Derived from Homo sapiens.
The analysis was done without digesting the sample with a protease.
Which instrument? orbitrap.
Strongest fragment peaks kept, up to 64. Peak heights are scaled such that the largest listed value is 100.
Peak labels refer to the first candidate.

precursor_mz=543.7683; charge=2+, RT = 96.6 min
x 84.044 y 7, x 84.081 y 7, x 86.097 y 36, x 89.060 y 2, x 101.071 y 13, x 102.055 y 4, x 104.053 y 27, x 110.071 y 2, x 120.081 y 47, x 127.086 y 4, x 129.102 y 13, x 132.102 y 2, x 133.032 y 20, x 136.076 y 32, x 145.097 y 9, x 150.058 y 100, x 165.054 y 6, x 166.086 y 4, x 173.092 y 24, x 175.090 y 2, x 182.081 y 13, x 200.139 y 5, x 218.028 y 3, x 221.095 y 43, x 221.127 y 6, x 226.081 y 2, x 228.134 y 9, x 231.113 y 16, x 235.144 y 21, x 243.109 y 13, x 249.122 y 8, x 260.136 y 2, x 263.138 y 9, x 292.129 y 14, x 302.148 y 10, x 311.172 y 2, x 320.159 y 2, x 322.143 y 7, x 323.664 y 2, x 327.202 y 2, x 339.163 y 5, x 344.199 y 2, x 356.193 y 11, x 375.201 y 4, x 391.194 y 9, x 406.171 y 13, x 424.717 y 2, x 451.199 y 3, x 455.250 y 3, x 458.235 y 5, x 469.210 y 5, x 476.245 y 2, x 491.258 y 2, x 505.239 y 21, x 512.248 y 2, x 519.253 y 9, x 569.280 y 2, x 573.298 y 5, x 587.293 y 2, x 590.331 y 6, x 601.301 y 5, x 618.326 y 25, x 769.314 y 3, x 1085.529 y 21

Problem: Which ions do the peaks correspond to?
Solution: [(84.044, "Imm-Q-NH3"), (86.097, "Imm-L/I"), (101.071, "Imm-Q"), (104.053, "Imm-M"), (120.081, "Imm-F"), (136.076, "Imm-Y"), (145.097, "TA-CO internal"), (150.058, "y1"), (173.092, "TA internal"), (200.139, "NI-CO internal"), (221.095, "y2"), (221.127, "FT-CO internal"), (228.134, "NI internal"), (231.113, "FT-H2O internal"), (235.144, "a2"), (243.109, "QN internal"), (249.122, "FT internal"), (263.138, "b2"), (292.129, "YQ internal"), (302.148, "FTA-H2O internal"), (320.159, "FTA internal"), (322.143, "y3"), (356.193, "QNI internal"), (375.201, "NIF internal"), (391.194, "b3"), (406.171, "YQN internal"), (451.199, "y4-H2O"), (469.210, "y4"), (505.239, "b4"), (519.253, "YQNI internal"), (590.331, "a5"), (601.301, "b5-NH3"), (618.326, "b5")]

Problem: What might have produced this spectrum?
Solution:
- VYQNIFTAM (99%)

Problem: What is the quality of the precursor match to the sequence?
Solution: The calculated m/z equals 543.7681; accordingly, the error equals +0.4 ppm.